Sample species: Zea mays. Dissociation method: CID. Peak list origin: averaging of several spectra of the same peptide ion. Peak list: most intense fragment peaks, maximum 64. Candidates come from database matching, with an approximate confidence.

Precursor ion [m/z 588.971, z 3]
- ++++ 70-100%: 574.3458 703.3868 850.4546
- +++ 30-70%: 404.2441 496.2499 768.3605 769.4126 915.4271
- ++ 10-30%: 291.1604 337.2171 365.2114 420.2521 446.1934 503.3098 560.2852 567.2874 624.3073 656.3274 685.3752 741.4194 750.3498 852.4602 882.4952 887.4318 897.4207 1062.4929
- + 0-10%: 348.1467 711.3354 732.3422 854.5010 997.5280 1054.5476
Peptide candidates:
  PGPIMAGSGFFEAVISGK [very strong]
PTMs: none | Theoretical neutral mass: 1763.8916 Da | Intensity explained: 82% | Backbone bonds with an ion: 12 of 17
Marked peaks: 703.3868 y7; 574.3458 y6; 850.4546 y8; 768.3605 b9; 915.4271 b10; 404.2441 y4; 496.2499 b5; 503.3098 y5; 750.3498 b9-H2O; 291.1604 y3; 567.2874 b6; 365.2114 b4; 685.3752 y7-H2O; 337.2171 a4; 624.3073 b7; 887.4318 a10; 897.4207 b10-H2O; 1062.4929 b11; 711.3354 b8; 997.5280 y9; 1054.5476 y10; 348.1467 internal FEA